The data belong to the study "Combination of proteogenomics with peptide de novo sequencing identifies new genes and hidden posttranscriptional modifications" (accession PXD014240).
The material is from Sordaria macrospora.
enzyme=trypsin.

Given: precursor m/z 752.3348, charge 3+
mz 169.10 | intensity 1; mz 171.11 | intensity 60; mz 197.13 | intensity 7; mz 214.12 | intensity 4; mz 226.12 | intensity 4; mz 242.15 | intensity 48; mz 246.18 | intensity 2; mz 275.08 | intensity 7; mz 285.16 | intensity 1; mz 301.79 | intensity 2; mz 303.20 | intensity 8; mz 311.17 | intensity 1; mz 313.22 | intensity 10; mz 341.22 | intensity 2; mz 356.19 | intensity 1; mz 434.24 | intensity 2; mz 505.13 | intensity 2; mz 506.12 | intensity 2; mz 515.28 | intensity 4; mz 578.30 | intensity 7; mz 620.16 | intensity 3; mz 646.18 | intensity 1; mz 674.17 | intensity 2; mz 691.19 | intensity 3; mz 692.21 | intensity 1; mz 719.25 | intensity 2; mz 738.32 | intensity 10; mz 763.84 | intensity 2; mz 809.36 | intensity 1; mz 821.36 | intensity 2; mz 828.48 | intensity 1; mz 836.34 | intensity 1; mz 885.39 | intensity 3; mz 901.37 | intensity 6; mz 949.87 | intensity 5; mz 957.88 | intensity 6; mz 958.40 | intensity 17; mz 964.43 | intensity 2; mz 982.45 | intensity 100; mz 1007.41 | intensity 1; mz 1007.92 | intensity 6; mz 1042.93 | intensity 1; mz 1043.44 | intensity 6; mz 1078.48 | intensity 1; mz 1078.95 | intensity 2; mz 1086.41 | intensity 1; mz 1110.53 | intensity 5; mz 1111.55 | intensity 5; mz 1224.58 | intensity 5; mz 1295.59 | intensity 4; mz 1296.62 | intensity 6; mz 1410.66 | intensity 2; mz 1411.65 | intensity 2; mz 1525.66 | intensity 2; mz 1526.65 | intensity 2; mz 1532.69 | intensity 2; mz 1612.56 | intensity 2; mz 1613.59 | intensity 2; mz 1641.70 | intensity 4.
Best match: VAAVNC(+57.02)DDDANKPFC(+57.02)GSMGVK
Est. probability: 99%
PTMs: carbamidomethylation on C6 and carbamidomethylation on C15; Precursor error: +0.4 ppm; Share of listed intensity explained: 73%; Protein match: protein disulfide-isomerase (SMACR_01494, A0A8S8ZG83); Residues: 82-102; Organism: Sordaria macrospora; Order not fixed by the main ion series: N5-D7, D9-A10, G16-S17, V20-K21
Fragment ions: 246.18: y2, 303.20: y3, 434.24: y4, 578.30: y6, 738.32: y7, 885.39: y8, 982.45: y9, 1110.53: y10, 1224.58: y11, 1410.66: y13, 1525.66: y14, 957.88: y17++, 1007.41: y18++, 1042.93: y19++, 1078.48: y20++, 171.11: b2, 242.15: b3, 341.22: b4, 964.43: y9-H2O, 313.22: a4, 214.12: internal VN, 275.08: internal NC(+57.02), 285.16: internal AVN, 356.19: internal AAVN, 505.13: internal NC(+57.02)DD, 506.12: internal C(+57.02)DDD